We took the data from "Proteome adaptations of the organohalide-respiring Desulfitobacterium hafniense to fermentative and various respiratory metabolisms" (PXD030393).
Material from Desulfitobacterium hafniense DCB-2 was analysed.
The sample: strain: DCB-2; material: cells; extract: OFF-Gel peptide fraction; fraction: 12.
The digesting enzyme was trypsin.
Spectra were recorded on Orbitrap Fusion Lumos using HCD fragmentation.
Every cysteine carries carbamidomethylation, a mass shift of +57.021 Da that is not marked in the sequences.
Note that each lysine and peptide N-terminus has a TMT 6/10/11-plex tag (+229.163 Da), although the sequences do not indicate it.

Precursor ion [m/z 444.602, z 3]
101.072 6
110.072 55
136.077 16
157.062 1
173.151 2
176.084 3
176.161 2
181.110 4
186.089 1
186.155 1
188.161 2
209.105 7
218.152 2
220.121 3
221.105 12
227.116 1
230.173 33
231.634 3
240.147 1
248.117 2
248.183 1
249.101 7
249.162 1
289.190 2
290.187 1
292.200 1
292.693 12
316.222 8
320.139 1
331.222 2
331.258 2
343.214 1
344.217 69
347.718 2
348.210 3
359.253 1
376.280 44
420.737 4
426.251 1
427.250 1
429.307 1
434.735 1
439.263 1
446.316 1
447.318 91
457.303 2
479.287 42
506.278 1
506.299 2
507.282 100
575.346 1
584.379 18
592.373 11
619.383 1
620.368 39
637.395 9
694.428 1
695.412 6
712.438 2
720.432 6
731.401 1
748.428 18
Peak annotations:
376.280,y1
447.318,y2
584.379,y3
292.693,y3(2+)
712.438,y4
344.217,b1
507.282,b2
620.368,b3
748.428,b4
359.253,y1-NH3
429.307,y2-H2O
694.428,y4-H2O
695.412,y4-NH3
348.210,y4-NH3(2+)
731.401,b4-NH3
434.735,b5-NH3(2+)
316.222,a1
479.287,a2
592.373,a3
720.432,a4
181.110,int(HA-CO)
209.105,int(HA)
101.072,immonium Q
110.072,immonium H
136.077,immonium Y
230.173,cleaved tag
Ranking:
- NYLQHAK | 99%
Molecular formula: C55[13C]8H100N14[15N]2O15 | Calculated mass: 1330.7763 Da | Explained intensity: 88% | Protein match: Fumarylacetoacetate (FAA) hydrolase (Dhaf_1979, B8FRA4) | Residues: 11-17 | Observed mass: 1330.784 Da | Residues whose order the peaks leave open: none